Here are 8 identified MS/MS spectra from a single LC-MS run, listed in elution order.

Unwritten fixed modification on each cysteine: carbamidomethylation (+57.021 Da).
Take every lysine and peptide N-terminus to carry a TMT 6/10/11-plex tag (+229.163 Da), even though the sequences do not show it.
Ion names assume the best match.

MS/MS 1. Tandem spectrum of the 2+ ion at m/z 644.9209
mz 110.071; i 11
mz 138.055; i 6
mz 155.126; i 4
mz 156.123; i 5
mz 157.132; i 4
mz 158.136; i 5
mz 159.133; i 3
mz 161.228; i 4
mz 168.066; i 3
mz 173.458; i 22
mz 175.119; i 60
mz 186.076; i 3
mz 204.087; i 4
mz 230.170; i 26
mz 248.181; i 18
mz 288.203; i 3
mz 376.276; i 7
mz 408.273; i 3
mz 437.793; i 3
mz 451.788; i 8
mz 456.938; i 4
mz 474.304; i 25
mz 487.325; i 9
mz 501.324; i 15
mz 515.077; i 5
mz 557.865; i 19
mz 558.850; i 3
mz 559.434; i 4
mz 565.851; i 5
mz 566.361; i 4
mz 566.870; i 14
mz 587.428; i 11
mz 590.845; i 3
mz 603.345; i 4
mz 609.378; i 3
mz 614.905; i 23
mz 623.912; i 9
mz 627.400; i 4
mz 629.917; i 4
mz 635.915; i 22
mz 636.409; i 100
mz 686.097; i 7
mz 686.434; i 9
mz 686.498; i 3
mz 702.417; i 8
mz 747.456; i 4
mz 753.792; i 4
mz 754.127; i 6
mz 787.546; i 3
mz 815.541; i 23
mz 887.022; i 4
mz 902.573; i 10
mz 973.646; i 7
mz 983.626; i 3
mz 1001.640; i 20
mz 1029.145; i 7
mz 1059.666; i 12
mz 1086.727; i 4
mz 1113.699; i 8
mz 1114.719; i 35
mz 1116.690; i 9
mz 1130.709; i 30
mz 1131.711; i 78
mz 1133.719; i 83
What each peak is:
- y(1) +R, 175.119
- y(2) +L, 288.203
- y(4) +SV, 474.304
- y(5) +E, 603.345
- y(6) +V, 702.417
- b(1) +K, 587.428
- b(2) +V, 686.498
- b(3) +E, 815.541
- b(4) +S, 902.573
- b(4)^2, 451.788
- b(5) +V, 1001.640
- b(5)^2, 501.324
- b(6) +L, 1114.719
- b(6)^2, 557.865
- b(5)-H2O, 983.626
- a(1), 559.434
- a(3), 787.546
- a(5), 973.646
- a(6), 1086.727
- p-H2O^2, 635.915
- p-NH3^2, 636.409
- whole tag, 230.170
Best hit: KVESVLR (near certain, 99%)
PTMs: only the fixed ones; Bond coverage: 6 of 6; Protein's organism: Homo sapiens

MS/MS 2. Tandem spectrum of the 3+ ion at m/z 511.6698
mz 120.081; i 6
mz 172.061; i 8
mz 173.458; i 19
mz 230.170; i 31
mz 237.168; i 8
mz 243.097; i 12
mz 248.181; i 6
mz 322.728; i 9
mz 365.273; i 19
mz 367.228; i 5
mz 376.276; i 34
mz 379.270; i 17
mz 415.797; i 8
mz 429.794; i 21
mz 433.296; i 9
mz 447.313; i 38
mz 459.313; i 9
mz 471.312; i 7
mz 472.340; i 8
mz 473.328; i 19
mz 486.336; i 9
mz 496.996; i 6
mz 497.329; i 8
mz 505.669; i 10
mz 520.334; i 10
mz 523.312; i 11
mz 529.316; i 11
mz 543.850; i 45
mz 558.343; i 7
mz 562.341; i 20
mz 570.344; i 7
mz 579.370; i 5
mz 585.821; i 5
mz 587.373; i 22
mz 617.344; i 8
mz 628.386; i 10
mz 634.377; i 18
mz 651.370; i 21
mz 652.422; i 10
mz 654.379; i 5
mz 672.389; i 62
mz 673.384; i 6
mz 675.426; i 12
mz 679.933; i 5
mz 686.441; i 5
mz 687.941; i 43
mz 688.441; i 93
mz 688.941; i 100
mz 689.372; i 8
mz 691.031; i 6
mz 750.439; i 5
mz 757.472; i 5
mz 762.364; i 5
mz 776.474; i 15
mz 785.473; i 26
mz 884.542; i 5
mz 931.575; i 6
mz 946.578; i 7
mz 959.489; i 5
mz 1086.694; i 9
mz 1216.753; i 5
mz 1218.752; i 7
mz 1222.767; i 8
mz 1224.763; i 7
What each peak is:
- y(1) +K, 376.276
- y(2) +A, 447.313
- y(3) +D, 562.341
- y(4) +L, 675.426
- y(5) +T, 776.474
- y(7) +GL, 946.578
- b(2)^2 +KG, 322.728
- b(3)^2 +L, 379.270
- b(4)^2 +T, 429.794
- b(5)^2 +L, 486.336
- b(6) +D, 1086.694
- b(6)^2, 543.850
- b(7)^2 +A, 579.370
- p-H2O^3, 505.669
- whole tag, 230.170
Best hit: KGLTLDAK (near certain, 99%)
PTMs: only the fixed ones; Bond coverage: 7 of 7; Protein's organism: Homo sapiens

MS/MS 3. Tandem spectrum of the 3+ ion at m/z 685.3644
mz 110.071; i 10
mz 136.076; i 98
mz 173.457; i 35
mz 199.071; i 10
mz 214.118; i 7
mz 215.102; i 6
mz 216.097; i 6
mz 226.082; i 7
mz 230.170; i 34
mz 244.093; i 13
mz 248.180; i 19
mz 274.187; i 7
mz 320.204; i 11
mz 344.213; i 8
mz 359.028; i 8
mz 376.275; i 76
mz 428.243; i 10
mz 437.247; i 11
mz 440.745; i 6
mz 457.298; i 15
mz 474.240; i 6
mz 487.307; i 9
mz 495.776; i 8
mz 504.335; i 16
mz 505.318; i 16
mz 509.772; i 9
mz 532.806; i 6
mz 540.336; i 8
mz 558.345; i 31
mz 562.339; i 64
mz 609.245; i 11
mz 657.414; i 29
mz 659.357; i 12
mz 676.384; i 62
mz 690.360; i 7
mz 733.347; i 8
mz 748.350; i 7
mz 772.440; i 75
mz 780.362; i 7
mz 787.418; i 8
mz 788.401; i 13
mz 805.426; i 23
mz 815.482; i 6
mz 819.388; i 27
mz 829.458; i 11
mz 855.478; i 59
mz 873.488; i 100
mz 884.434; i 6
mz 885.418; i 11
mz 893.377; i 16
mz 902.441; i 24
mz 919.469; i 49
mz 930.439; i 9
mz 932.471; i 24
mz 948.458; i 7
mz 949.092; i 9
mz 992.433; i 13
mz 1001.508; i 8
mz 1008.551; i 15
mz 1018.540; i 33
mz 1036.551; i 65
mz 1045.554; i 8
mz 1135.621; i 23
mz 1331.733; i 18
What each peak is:
- y(1) +K, 376.275
- y(2) +E, 505.318
- y(3) +G, 562.339
- y(4) +N, 676.384
- y(5) +E, 805.426
- y(6) +N, 919.469
- y(7) +V, 1018.540
- y(7)^2, 509.772
- b(1) +N, 344.213
- b(2) +L, 457.298
- b(3) +T, 558.345
- b(4) +V, 657.414
- b(5) +D, 772.440
- b(6) +T, 873.488
- b(7) +Y, 1036.551
- b(8) +V, 1135.621
- y(2)-H2O, 487.307
- y(4)-NH3, 659.357
- y(5)-H2O, 787.418
- y(5)-NH3, 788.401
- y(6)-NH3, 902.441
- y(7)-NH3, 1001.508
- b(3)-H2O, 540.336
- b(6)-H2O, 855.478
- a(7), 1008.551
- internal VN, 214.118
- internal VD, 215.102
- internal NE-CO, 216.097
- internal NE-H2O, 226.082
- internal NE, 244.093
- immonium Y, 136.076
- whole tag, 230.170
Best hit: NLTVDTYVNENGEK (near certain, 99%)
PTMs: only the fixed ones; Bond coverage: 13 of 13; Protein's organism: Homo sapiens

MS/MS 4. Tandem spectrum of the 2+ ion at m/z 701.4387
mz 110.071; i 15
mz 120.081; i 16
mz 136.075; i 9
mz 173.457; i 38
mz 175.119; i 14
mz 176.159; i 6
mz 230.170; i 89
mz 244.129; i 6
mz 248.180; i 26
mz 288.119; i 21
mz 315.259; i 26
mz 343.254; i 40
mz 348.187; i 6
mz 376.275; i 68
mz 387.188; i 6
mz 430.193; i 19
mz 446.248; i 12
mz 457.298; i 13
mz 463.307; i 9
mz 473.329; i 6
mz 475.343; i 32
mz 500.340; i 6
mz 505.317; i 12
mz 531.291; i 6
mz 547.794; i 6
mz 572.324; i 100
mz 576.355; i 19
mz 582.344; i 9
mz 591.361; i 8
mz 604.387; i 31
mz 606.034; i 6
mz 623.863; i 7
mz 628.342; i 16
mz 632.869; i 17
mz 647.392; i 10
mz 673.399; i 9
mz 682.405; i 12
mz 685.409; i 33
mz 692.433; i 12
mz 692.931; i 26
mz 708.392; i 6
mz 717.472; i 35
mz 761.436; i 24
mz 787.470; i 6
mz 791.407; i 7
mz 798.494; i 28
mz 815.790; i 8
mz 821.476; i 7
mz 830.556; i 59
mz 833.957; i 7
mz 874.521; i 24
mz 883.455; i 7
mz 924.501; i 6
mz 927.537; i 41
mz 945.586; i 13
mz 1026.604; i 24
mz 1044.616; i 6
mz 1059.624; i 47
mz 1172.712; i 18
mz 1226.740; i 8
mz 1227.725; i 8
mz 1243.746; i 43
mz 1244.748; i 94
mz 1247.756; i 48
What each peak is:
- y(1) +K, 376.275
- y(2) +V, 475.343
- y(3) +E, 604.387
- y(4) +I, 717.472
- y(5) +I, 830.556
- y(6) +D, 945.586
- y(7) +N, 1059.624
- b(1) +I, 343.254
- b(2) +N, 457.298
- b(3) +D, 572.324
- b(4) +I, 685.409
- b(5) +I, 798.494
- b(6) +E, 927.537
- b(7) +V, 1026.604
- a(1), 315.259
- p-H2O^2, 692.433
- p-NH3^2, 692.931
- whole tag, 230.170
Best hit: INDIIEVK (near certain, 99%)
PTMs: only the fixed ones; Bond coverage: 7 of 7; Protein's organism: Homo sapiens

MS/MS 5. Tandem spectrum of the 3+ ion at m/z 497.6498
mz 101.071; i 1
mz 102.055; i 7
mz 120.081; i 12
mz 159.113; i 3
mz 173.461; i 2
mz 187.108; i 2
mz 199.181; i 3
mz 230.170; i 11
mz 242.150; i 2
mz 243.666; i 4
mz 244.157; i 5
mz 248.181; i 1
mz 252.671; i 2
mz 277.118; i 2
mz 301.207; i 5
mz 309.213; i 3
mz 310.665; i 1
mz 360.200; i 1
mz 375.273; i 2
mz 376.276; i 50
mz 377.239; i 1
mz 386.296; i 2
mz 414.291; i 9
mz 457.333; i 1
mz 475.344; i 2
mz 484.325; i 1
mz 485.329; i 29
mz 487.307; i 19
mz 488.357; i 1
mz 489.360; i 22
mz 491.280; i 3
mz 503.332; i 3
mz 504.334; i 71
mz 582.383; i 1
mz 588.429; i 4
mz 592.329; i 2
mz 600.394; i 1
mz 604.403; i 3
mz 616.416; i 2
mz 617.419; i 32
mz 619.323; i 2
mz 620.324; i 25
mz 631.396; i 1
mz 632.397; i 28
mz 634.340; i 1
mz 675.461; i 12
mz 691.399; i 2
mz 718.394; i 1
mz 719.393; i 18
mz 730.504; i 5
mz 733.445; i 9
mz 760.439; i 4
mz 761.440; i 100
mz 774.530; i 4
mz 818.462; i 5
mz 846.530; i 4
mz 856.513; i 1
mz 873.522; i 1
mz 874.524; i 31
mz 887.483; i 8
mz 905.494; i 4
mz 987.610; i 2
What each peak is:
- y(1) +K, 376.276
- y(2) +Q, 504.334
- y(2)^2, 252.671
- y(3) +I, 617.419
- y(3)^2, 309.213
- y(4) +I, 730.504
- b(1) +A, 301.207
- b(2) +I, 414.291
- b(3) +A, 485.329
- b(4) +F, 632.397
- b(5) +E, 761.440
- b(6) +I, 874.524
- b(7) +I, 987.610
- y(2)-NH3, 487.307
- y(2)-NH3^2, 244.157
- y(3)-NH3, 600.394
- b(6)-H2O, 856.513
- a(2), 386.296
- a(3), 457.333
- a(4), 604.403
- a(5), 733.445
- a(6), 846.530
- internal IQ, 242.150
- internal FE, 277.118
- immonium Q, 101.071
- immonium E, 102.055
- immonium F, 120.081
- whole tag, 230.170
Best hit: AIAFEIIQK (near certain, 99%)
PTMs: only the fixed ones; Bond coverage: 8 of 8; Protein's organism: Homo sapiens
Probably co-isolated: FNEVVSVLK [z=3] - y(2) 489.360, b(2) 491.280, y(3) 588.429, b(3) 620.324, y(4) 675.461, b(4) 719.393, y(5) 774.530, b(5) 818.462, b(6) 905.494

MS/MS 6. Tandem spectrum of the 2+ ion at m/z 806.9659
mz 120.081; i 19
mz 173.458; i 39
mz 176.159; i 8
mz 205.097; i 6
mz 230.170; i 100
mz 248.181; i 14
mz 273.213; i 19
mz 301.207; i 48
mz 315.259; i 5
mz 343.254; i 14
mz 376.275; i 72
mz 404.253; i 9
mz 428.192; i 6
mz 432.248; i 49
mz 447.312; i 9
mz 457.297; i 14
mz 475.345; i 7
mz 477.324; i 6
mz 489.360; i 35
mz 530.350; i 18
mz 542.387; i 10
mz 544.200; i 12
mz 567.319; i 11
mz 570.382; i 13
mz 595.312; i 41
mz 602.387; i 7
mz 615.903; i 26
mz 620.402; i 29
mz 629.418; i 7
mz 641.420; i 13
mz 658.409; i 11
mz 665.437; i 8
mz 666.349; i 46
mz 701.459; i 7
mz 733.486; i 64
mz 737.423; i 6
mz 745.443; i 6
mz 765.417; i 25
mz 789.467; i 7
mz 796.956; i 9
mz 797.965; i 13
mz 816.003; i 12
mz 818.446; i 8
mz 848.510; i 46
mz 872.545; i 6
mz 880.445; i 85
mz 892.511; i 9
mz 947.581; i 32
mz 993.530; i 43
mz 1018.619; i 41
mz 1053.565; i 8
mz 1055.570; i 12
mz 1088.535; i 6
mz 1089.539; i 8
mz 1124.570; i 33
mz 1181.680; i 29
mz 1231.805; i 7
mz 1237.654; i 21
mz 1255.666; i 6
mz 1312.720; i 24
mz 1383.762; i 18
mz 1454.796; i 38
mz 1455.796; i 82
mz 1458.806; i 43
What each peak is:
- y(1) +K, 376.275
- y(2) +L, 489.360
- y(3) +M, 620.402
- y(4) +L, 733.486
- y(5) +D, 848.510
- y(6) +V, 947.581
- y(7) +A, 1018.619
- y(8) +Y, 1181.680
- y(9) +M, 1312.720
- b(1) +A, 301.207
- b(2) +M, 432.248
- b(3) +Y, 595.312
- b(4) +A, 666.349
- b(5) +V, 765.417
- b(6) +D, 880.445
- b(7) +L, 993.530
- b(8) +M, 1124.570
- b(9) +L, 1237.654
- y(3)-H2O, 602.387
- a(1), 273.213
- a(2), 404.253
- a(3), 567.319
- a(5), 737.423
- p-H2O^2, 797.965
- whole tag, 230.170
Best hit: AMYAVDLMLK (near certain, 99%)
PTMs: only the fixed ones; Bond coverage: 9 of 9; Protein's organism: Homo sapiens

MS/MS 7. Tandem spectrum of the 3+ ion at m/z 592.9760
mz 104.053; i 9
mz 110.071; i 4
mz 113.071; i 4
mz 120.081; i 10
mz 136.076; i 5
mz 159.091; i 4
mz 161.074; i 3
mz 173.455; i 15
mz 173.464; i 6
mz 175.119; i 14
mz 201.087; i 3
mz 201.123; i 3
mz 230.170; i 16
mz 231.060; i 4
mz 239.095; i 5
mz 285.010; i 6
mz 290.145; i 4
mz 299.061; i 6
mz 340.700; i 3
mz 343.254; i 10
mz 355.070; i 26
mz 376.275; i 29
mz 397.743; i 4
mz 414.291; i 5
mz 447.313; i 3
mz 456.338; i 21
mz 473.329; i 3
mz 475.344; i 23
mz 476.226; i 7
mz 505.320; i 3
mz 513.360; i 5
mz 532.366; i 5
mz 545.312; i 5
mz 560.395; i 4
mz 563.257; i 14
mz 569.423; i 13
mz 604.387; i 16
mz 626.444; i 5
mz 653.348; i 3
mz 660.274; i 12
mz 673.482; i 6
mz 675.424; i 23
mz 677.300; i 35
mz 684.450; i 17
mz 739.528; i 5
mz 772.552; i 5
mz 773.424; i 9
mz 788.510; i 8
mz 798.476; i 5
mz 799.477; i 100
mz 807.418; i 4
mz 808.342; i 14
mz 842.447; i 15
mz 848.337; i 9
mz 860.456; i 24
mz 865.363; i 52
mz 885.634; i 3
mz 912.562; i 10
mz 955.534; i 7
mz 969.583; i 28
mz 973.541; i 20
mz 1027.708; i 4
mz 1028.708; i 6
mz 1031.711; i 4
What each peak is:
- y(1) +R, 175.119
- y(2) +D, 290.145
- y(3) +W, 476.226
- y(4) +S, 563.257
- y(5) +N, 677.300
- y(6) +M, 808.342
- y(7) +G, 865.363
- b(1) +L, 343.254
- b(2) +L, 456.338
- b(3) +L, 569.423
- b(4) +D, 684.450
- b(5) +D, 799.477
- b(6) +L, 912.562
- b(7) +G, 969.583
- y(5)-NH3, 660.274
- y(7)-NH3, 848.337
- internal DD, 231.060
- immonium M, 104.053
- immonium W, 159.091
- whole tag, 230.170
Best hit: LLLDDLGMNSWDR (near certain, 99%)
PTMs: only the fixed ones; Bond coverage: 12 of 12; Protein's organism: Homo sapiens

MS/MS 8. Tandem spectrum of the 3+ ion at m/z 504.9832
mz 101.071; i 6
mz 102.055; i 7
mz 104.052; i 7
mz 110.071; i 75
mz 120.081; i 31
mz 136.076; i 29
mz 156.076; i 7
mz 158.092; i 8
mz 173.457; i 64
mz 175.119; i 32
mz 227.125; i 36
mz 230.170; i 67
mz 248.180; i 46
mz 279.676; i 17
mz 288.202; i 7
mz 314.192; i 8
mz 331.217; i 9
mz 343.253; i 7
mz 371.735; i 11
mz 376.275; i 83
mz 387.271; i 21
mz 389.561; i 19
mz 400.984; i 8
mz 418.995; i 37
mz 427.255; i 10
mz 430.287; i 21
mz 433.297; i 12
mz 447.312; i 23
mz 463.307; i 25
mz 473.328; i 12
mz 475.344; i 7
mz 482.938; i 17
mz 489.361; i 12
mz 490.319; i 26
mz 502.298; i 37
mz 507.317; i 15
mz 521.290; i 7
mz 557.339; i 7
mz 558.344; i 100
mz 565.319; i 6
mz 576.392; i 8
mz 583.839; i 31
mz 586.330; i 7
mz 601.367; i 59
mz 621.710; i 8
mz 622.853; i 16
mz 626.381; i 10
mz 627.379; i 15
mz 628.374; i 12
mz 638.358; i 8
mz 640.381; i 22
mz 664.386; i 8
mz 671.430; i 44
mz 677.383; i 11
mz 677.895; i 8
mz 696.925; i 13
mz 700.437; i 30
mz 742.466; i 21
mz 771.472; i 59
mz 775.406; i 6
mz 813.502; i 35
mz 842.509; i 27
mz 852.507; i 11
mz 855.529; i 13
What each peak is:
- y(1) +R, 175.119
- y(2) +I, 288.202
- y(3) +V, 387.271
- y(4) +D, 502.298
- y(5) +V, 601.367
- y(6) +V, 700.437
- y(7) +A, 771.472
- y(8) +A, 842.509
- b(1) +T, 331.217
- b(2) +V, 430.287
- b(3) +Q, 558.344
- b(4) +I, 671.430
- b(5) +A, 742.466
- b(6) +A, 813.502
- y(1)-NH3, 158.092
- internal VDVI, 427.255
- immonium Q, 101.071
- whole tag, 230.170
Best hit: TVQIAAVVDVIR (near certain, 99%)
PTMs: only the fixed ones; Bond coverage: 11 of 11; Protein's organism: Homo sapiens

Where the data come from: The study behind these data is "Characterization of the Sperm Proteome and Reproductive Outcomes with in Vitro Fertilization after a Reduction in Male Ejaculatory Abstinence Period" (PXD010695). Species sampled: Homo sapiens. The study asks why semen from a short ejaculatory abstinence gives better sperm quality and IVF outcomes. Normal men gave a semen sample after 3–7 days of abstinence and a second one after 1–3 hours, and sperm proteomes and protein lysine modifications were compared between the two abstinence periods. Recorded for this sample: material: sperm from semen; clinical group: normal. The peptides come from proteins digested with trypsin. Instrument and fragmentation method: Orbitrap Fusion, HCD.